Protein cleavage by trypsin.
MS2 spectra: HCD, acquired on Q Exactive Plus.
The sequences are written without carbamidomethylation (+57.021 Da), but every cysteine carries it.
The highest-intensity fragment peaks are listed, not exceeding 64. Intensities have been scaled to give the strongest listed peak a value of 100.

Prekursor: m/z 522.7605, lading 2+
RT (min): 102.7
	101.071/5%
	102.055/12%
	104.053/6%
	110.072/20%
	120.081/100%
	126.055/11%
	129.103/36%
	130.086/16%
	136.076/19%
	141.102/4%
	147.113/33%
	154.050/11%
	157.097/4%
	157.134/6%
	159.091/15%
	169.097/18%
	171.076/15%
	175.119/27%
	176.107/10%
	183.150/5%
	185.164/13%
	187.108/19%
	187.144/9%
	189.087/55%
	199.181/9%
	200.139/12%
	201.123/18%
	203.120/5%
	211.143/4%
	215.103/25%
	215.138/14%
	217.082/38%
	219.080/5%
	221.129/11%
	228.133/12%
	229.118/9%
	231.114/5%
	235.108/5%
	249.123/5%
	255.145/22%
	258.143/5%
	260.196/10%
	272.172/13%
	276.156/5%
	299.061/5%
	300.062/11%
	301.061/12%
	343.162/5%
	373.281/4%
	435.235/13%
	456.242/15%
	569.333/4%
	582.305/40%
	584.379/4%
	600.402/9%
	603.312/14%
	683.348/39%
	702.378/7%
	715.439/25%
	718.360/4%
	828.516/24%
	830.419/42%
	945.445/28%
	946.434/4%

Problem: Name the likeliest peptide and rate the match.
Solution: VDFTFYPR
Assignment confidence: almost certain

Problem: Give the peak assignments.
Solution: F immonium 120.081; Y immonium 136.076; y1 175.119; a2 187.108; b2 215.103; y2-NH3 255.145; y2 272.172; y3 435.235; y4 582.305; y5 683.348; y6 830.419; y7 945.445